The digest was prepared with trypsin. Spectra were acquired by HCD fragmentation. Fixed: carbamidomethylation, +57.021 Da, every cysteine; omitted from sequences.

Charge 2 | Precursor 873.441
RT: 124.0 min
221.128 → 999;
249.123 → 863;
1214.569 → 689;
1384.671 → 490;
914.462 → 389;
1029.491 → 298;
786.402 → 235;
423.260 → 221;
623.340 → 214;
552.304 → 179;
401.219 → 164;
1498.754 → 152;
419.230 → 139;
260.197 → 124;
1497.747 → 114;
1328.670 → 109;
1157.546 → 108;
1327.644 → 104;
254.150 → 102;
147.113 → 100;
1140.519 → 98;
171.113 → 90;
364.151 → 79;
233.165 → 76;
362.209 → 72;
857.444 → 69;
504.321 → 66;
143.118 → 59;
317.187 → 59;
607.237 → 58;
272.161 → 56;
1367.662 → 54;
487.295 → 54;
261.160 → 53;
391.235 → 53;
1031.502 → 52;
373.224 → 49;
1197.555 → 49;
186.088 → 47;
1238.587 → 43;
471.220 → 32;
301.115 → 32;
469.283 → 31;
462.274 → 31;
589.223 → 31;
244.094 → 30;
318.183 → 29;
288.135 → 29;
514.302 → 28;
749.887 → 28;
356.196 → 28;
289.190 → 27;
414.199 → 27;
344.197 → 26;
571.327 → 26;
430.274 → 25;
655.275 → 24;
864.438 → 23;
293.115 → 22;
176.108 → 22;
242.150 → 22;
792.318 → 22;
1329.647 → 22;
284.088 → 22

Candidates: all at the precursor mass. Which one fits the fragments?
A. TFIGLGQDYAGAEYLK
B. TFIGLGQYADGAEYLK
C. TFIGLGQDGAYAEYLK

(C)
Looking at matched b and y ions, we get 15 for A, 14 for B and 17 for C.

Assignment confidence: 0.99
Annotation:
m/z 143.12: int(IG-CO)
m/z 147.11: y1
m/z 171.11: int(IG)
m/z 186.09: int(GQ)
m/z 221.13: a2
m/z 233.17: int(FI-CO)
m/z 244.09: int(QD)
m/z 249.12: b2
m/z 260.20: y2
m/z 261.16: int(FI)
m/z 293.12: int(EY)
m/z 301.12: int(GQD)
m/z 318.18: int(FIG)
m/z 344.20: b3-H2O
m/z 356.20: int(GLGQ)
m/z 362.21: b3
m/z 364.15: int(YAE)
m/z 391.24: a4
m/z 401.22: b4-H2O
m/z 414.20: int(LGQD)
m/z 419.23: b4
m/z 423.26: y3
m/z 514.30: b5-H2O
m/z 552.30: y4
m/z 571.33: b6-H2O
m/z 623.34: y5
m/z 786.40: y6
m/z 857.44: y7
m/z 864.44: prec-H2O++
m/z 914.46: y8
m/z 1029.49: y9
m/z 1140.52: y10-NH3
m/z 1157.55: y10
m/z 1197.56: y11-NH3
m/z 1214.57: y11
m/z 1327.64: y12
m/z 1367.66: y13-NH3
m/z 1384.67: y13
m/z 1497.75: y14
m/z 1498.75: y14 isotope